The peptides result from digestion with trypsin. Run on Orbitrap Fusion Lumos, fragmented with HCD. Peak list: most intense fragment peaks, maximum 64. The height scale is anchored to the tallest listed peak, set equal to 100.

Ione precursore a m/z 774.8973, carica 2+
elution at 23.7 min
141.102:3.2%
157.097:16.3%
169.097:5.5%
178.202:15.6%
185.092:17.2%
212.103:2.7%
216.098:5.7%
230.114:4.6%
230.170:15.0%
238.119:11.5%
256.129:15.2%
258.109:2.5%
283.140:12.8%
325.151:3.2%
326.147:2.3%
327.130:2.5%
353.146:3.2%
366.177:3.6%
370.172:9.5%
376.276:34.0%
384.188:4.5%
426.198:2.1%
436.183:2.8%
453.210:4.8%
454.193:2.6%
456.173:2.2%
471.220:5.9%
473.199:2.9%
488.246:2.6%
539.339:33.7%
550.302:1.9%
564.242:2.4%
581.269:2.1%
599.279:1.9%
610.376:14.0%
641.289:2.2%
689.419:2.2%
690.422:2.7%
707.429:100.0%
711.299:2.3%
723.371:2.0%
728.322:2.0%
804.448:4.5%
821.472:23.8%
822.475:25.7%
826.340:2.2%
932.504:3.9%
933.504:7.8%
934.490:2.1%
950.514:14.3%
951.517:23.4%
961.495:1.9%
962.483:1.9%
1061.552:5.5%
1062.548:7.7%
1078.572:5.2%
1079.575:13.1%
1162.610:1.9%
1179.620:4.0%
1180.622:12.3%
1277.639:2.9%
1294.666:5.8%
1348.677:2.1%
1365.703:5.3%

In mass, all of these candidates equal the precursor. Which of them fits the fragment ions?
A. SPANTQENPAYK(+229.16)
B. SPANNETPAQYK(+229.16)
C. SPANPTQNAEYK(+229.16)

Best fit: A

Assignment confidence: high
Fragment assignments: 376.276 (y1); 539.339 (y2); 610.376 (y3); 707.429 (y4); 821.472 (y5); 950.514 (y6); 1078.572 (y7); 1179.620 (y8); 185.092 (b2); 256.129 (b3); 370.172 (b4); 471.220 (b5); 599.279 (b6); 728.322 (b7); 689.419 (y4-18); 804.448 (y5-17); 932.504 (y6-18); 1061.552 (y7-17); 238.119 (b3-18); 353.146 (b4-17); 453.210 (b5-18); 454.193 (b5-17); 581.269 (b6-18); 711.299 (b7-17); 157.097 (a2); 141.102 (internal PA-28); 169.097 (internal PA); 212.103 (internal NP); 216.098 (internal NT); 230.114 (internal TQ); 258.109 (internal QE); 283.140 (internal PAN); 384.188 (internal PANT); 473.199 (internal NTQE); 641.289 (internal PANTQE); 230.170 (cleaved tag)